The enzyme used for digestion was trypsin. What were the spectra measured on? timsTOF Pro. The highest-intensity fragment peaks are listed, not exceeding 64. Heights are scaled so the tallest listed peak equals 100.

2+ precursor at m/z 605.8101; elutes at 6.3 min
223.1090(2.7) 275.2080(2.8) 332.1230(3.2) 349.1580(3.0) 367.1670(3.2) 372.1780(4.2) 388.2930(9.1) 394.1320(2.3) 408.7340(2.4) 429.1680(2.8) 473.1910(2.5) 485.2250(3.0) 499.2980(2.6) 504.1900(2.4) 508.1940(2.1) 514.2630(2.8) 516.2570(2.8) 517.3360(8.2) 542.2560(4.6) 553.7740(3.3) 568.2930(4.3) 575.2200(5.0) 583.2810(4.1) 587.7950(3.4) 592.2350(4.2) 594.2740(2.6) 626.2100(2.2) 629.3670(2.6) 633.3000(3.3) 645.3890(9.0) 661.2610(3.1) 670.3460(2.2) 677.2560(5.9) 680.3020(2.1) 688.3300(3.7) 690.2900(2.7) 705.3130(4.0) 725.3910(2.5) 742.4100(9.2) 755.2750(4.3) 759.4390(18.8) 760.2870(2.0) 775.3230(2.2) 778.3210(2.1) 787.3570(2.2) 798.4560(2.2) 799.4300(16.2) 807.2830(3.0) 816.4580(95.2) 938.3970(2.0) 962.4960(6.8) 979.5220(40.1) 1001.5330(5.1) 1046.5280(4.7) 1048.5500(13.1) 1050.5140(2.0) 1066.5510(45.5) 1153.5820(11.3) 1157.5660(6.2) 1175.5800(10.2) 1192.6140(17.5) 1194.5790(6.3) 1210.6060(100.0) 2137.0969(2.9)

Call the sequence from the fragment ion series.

With m/z 605.8101 and charge 2+, the precursor has a neutral mass of 1209.606 Da.

y series, read from the C-terminus, beginning at water plus a proton (19.018):
y2 275.2080: +256.1902 = maybe K + K
y3 388.2930: +113.0850 = L/I
y4 517.3360: +129.0430 = E
y5 645.3890: +128.0530 = Q
y6 759.4390: +114.0500 = N
y7 816.4580: +57.0190 = G
y8 979.5220: +163.0640 = Y
y9 1066.5510: +87.0290 = S
y10 1153.5820: +87.0310 = S
From the final y ion to the full peptide (MH+): 57.03 = G

Together the steps give GSSYGNQEL[256.1902 Da], with each open stretch written as its mass. L = Leu or Ile.

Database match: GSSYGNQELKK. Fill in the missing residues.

256.1902 Da is KK, whose residues add up to 256.190.
Whole peptide: calculated 1209.599 Da, measured 1209.606.

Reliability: very high
Explained peaks: 275.21 [y2]; 388.29 [y3]; 408.73 [y7 2+]; 517.34 [y4]; 568.29 [y10-H2O 2+]; 645.39 [y5]; 677.26 [b7-NH3]; 742.41 [y6-NH3]; 759.44 [y6]; 798.46 [y7-H2O]; 799.43 [y7-NH3]; 816.46 [y7]; 962.50 [y8-NH3]; 979.52 [y8]; 1048.55 [y9-H2O]; 1066.55 [y9]; 1153.58 [y10]; 1210.61 [parent]